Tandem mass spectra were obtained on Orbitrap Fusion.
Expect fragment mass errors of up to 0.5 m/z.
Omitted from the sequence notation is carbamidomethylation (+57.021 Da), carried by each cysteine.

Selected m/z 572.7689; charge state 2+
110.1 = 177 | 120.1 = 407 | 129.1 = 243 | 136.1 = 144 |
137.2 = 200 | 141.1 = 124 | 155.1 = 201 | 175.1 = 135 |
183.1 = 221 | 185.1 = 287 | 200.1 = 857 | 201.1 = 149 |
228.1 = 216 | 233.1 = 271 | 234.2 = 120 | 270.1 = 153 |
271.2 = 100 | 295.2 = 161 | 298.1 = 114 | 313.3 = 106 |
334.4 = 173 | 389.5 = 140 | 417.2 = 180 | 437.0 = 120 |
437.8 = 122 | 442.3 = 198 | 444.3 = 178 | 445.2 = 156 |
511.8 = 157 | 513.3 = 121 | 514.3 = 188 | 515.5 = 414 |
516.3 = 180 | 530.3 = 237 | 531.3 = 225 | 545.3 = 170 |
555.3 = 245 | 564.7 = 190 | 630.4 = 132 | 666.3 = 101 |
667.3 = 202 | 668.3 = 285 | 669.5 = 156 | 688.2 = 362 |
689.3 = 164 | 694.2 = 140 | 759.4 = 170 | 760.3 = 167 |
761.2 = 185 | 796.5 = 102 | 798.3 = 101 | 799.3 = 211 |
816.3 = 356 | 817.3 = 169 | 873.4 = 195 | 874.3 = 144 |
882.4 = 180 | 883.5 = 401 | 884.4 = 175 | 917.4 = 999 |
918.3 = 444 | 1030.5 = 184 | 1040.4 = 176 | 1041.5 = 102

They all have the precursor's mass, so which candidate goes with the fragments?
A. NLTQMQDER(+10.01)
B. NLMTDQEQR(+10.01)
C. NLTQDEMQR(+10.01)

Answer: C (NLTQDEMQR(+10.01)). The b and y ions that match come to 7 for A, 7 for B and 9 for C.

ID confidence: 0.99
Annotation:
917.4 y7
200.1 a2
918.3 y7 M+1
688.2 y5
816.3 y6
185.1 y1
228.1 b2
799.3 y6-NH3
1030.5 y8
444.3 y3
817.3 y6 M+1
689.3 y5 M+1
295.2 y2-H2O
313.3 y2
798.3 y6-H2O